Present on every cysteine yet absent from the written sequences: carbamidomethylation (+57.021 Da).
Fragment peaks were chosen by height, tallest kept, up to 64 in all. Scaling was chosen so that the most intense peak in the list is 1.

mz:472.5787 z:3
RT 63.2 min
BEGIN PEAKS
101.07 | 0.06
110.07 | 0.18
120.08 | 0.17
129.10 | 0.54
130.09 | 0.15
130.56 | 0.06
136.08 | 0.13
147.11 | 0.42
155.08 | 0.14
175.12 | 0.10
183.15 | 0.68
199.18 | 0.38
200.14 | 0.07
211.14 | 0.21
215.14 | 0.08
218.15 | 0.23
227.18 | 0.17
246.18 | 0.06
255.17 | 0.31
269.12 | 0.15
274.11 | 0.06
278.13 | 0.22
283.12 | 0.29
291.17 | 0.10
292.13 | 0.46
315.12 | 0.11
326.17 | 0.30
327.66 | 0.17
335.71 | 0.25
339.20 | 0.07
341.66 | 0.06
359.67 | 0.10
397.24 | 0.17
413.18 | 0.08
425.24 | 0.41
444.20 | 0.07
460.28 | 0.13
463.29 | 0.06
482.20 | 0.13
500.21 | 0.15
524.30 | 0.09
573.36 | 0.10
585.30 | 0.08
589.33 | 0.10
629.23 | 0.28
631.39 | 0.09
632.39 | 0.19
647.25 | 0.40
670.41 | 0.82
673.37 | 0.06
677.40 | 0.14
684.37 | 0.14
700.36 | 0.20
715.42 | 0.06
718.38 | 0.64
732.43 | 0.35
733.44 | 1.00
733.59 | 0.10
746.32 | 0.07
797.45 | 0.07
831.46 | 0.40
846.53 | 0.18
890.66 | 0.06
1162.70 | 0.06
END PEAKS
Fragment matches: 110.07 is imm(H), 129.10 is y1-H2O, 130.09 is y1-NH3, 147.11 is y1, 246.18 is y2, 315.12 is b6-H2O²⁺, 326.17 is PID internal, 335.71 is y6²⁺, 413.18 is b4, 425.24 is VPID internal, 460.28 is y4, 482.20 is b5-H2O, 500.21 is b5, 573.36 is y5, 629.23 is b6-H2O, 647.25 is b6, 670.41 is y6, 746.32 is b7
Peptide call: STHSSM[Oxidation]VPIDVVK
Posterior probability: 99%
Modifications: oxidation on M6
Chemical formula: C60H102N16O21S
Error: +1.2 ppm
Cleavages seen: 8 of 12
Measured neutral mass: 1414.714 Da

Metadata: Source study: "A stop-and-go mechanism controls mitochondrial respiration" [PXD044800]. Origin (species): Saccharomyces cerevisiae. Sample details: material: mitochondria. Cleaved with trypsin. Mass spectrometer used: Orbitrap Exploris 480.